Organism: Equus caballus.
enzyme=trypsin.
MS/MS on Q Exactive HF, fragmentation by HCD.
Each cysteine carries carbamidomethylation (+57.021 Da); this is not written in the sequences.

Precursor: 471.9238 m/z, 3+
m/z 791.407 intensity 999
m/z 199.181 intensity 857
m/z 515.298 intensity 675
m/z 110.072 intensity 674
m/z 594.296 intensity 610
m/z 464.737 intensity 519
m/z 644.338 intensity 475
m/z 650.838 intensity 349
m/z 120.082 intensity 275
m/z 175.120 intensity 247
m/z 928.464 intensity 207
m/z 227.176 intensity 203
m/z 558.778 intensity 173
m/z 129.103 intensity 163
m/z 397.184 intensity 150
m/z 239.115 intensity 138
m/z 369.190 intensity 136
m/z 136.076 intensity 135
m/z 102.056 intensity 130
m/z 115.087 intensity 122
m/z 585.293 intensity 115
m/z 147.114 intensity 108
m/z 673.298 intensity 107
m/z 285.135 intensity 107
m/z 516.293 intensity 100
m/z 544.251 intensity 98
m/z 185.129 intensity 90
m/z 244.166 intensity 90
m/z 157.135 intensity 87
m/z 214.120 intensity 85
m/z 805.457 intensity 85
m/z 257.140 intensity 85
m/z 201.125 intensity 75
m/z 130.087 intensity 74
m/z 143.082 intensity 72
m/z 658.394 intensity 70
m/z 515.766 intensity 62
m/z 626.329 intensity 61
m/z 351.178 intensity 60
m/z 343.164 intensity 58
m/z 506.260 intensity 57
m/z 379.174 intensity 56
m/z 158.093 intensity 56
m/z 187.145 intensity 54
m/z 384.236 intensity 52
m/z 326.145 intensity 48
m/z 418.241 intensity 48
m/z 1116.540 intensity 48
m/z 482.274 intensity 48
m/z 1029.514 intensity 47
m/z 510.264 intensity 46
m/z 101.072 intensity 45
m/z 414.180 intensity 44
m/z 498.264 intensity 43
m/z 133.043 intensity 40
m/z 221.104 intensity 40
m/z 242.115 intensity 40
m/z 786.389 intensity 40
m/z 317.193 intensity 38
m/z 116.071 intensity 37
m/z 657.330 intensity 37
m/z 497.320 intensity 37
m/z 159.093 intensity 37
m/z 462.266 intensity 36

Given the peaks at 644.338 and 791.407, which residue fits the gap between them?
Spacing 147.069 -> phenylalanine (F), residue mass 147.068.

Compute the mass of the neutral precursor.
Evaluating 3 × (m/z − 1.00728) gives 1412.750 Da.

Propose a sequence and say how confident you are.
ILASTHFEPTAAR
Reliability: 99%

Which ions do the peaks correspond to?
175.120: y1
317.193: y3
418.241: y4
515.298: y5
644.338: y6
791.407: y7
928.464: y8
464.737: y8 2+
1029.514: y9
1116.540: y10
558.778: y10 2+
594.296: y11 2+
650.838: y12 2+
227.176: b2
158.093: y1-NH3
498.264: y5-NH3
626.329: y6-H2O
506.260: y9-H2O 2+
585.293: y11-H2O 2+
199.181: a2
115.087: internal AA-CO
143.082: internal AA
157.135: internal LA-CO
185.129: internal LA
221.104: internal TH-H2O
239.115: internal TH
257.140: internal HF-CO
285.135: internal HF
326.145: internal STH
397.184: internal ASTH
414.180: internal HFE
102.056: imm E
110.072: imm H
120.082: imm F

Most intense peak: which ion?
The ion at m/z 791.407 is y7, corresponding to the last 7 residues (FEPTAAR), charge 1+.